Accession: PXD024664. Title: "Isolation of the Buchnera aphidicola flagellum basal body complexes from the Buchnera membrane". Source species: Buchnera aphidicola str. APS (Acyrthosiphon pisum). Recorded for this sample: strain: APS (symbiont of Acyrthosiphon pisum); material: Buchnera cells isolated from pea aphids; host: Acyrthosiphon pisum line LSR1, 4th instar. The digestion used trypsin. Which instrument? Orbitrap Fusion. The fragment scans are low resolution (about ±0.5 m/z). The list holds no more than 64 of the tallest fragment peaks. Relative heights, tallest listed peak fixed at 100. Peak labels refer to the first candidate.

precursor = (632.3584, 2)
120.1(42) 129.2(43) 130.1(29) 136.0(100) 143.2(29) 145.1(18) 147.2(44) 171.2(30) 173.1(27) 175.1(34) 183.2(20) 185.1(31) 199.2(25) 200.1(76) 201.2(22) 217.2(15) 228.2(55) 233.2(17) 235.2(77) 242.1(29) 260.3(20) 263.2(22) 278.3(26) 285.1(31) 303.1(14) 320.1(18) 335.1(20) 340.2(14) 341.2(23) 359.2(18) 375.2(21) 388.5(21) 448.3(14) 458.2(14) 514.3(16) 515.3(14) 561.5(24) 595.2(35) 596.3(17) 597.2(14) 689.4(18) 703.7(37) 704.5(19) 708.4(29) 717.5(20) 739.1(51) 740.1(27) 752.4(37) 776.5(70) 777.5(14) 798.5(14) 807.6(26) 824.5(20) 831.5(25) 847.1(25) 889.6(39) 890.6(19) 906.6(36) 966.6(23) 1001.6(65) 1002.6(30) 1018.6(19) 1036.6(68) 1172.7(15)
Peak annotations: y1 +K 147.2, y2 +M 278.3, y3 +G 335.1, y4 +I 448.3, y5 +I 561.5, y7 +GV 717.5, y7²⁺ 359.2, y8 +N 831.5, y10 +GI 1001.6, b2 +YV 263.2, b3 +G 320.1, y1-H2O 129.2, y2-H2O 260.3, b8-H2O 798.5, a2 235.2, y10 iso1 1002.6
Rank 1: YVGINGVIIGMK
Match probability: 99%
Theoretical neutral mass: 1262.7057 Da | Precursor mass error: -2.7 ppm | Bond coverage: 9 of 11 | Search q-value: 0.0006 | From protein: Transketolase (tkt, P57195) | Protein positions: 622-633 | Measured neutral mass: 1262.702 Da